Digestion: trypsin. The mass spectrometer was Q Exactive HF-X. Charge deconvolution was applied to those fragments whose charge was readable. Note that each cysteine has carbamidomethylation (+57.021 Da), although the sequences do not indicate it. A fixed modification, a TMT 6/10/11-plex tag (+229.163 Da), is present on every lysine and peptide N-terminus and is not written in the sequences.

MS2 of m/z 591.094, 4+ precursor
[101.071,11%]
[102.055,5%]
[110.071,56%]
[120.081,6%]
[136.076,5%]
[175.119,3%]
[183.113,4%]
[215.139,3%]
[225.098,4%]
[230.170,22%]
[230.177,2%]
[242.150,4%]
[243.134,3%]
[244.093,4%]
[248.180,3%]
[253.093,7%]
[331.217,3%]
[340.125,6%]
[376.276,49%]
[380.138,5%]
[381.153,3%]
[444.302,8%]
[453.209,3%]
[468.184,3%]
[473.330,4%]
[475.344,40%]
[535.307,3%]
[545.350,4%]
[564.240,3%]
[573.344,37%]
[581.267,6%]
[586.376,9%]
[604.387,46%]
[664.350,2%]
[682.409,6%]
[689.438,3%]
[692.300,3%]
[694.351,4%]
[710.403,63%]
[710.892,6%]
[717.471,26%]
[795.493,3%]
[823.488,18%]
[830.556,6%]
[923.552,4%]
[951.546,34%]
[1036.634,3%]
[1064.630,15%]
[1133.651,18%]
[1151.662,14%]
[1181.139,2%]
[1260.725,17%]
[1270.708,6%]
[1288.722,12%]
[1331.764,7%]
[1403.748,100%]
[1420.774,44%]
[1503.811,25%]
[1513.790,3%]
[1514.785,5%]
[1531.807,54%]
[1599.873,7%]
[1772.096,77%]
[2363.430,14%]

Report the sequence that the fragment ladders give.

The neutral mass of the precursor (m/z 591.094, 4+) is 2360.347 Da.

The y ladder begins at 19.018 (water plus a proton) and is read from the C-terminus:
y1 376.276: +357.258 = K(+229.16)
y2 475.344: +99.068 = V
y3 604.387: +129.043 = E
y4 717.471: +113.084 = L/I
y5 830.556: +113.085 = L/I
Gap from the last y ion to MH+: 1530.80 = a gap, left open

b ions, from the N-terminus, starting at a proton (1.007):
b1 331.217: +330.210 = T with the terminal +229.16
b2 444.302: +113.085 = L/I
b3 573.344: +129.042 = E
b4 710.403: +137.059 = H
b5 823.488: +113.085 = L/I
b6 951.546: +128.058 = Q
b7 1064.630: +113.084 = L/I
b8 1151.662: +87.032 = S
b9 1288.722: +137.060 = H
b10 1403.748: +115.026 = D
b11 1531.807: +128.059 = Q

Peptide match TLEHLQLSHDQLLEVK; calc. mass 2360.347 Da. The steps do not tell L from I, so the letters chosen there are not shown by the ladders.

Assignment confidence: firm
Peak identities: 101.071 = immonium Q, 102.055 = immonium E, 110.071 = immonium H, 215.139 = internal LE-CO, 225.098 = internal SH, 230.170 = cleaved tag, 242.150 = internal LQ, 243.134 = internal LE, 244.093 = internal DQ, 253.093 = internal HD, 331.217 = b1, 340.125 = internal SHD, 376.276 = y1, 381.153 = internal HDQ, 444.302 = b2, 453.209 = internal LSHD, 468.184 = internal SHDQ, 475.344 = y2, 545.350 = a3, 573.344 = b3, 586.376 = y3-H2O, 604.387 = y3, 682.409 = a4, 710.403 = b4, 717.471 = y4, 795.493 = a5, 823.488 = b5, 830.556 = y5, 923.552 = a6, 951.546 = b6, 1036.634 = a7, 1064.630 = b7, 1133.651 = b8-H2O, 1151.662 = b8, 1260.725 = a9, 1270.708 = b9-H2O, 1288.722 = b9, 1403.748 = b10, 1503.811 = a11, 1513.790 = b11-H2O, 1514.785 = b11-NH3, 1531.807 = b11